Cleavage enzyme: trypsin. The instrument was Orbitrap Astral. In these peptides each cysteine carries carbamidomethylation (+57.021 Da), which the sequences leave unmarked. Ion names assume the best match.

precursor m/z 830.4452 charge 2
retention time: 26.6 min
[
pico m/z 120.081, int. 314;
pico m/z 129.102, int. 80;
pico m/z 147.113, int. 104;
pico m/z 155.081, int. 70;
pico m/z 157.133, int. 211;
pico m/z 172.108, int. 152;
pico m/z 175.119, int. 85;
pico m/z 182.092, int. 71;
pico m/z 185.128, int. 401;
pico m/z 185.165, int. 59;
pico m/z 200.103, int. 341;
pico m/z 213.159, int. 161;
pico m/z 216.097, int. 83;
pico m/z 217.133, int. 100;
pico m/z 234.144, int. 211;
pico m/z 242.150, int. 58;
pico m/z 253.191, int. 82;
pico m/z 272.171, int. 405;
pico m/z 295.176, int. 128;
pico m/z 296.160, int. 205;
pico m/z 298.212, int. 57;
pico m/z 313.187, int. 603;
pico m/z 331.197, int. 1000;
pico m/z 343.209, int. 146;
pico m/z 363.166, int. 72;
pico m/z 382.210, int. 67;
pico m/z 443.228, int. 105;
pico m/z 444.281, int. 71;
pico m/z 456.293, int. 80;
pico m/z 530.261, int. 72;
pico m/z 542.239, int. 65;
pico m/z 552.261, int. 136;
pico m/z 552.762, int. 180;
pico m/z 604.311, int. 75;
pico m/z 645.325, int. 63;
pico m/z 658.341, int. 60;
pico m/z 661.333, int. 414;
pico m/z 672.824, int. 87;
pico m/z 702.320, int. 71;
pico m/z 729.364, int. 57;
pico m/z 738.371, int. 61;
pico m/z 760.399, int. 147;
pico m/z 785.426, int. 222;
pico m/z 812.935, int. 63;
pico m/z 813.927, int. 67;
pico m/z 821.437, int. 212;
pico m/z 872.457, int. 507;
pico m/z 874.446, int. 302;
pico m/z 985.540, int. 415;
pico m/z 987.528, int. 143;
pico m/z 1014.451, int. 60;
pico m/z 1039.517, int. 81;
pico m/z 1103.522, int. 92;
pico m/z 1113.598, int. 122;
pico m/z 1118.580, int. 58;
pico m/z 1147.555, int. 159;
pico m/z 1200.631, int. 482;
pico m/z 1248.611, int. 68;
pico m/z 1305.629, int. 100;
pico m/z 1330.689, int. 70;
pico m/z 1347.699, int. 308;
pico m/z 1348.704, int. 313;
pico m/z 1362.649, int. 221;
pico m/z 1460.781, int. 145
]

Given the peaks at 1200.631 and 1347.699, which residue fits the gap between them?
With a residue mass of 147.068, phenylalanine (F) matches the gap of 147.068.

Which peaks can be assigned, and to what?
y1 +R = 175.12 | y2 +P = 272.17 | y3 +A = 343.21 | y4 +L = 456.29 | y7 +SNQ = 785.43 | y8 +S = 872.46 | y9 +L = 985.54 | y10 +Q = 1113.60 | y11 +S = 1200.63 | y12 +F = 1347.70 | y13 +L = 1460.78 | b2 +QA = 200.10 | b3 +L = 313.19 | b2-H2O = 182.09 | b3-H2O = 295.18 | b3-NH3 = 296.16 | b4-NH3 = 443.23 | b5-NH3 = 530.26 | a2 = 172.11 | p-H2O^2 = 821.44 | internal-SQ = 216.10 | internal-QL = 242.15 | internal-FSQ = 363.17 | imm(F) = 120.08 | y12 isotope = 1348.70

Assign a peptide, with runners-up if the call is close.
QALFSQLSSNQLAPR, confident, 99%
Likely co-fragmented peptide: LALGGTCLNVGCIPSK, charge 2, m/z 830.43; its peaks: y1 = 147.11 | b2 = 185.13 | y2 = 234.14 | b3 = 298.21 | y3 = 331.20 | y4 = 444.28 | y5 = 604.31 | y6 = 661.33 | y7 = 760.40 | y8 = 874.45 | y9 = 987.53 | y10 = 1147.56 | y11 = 1248.61 | y12 = 1305.63 | y13 = 1362.65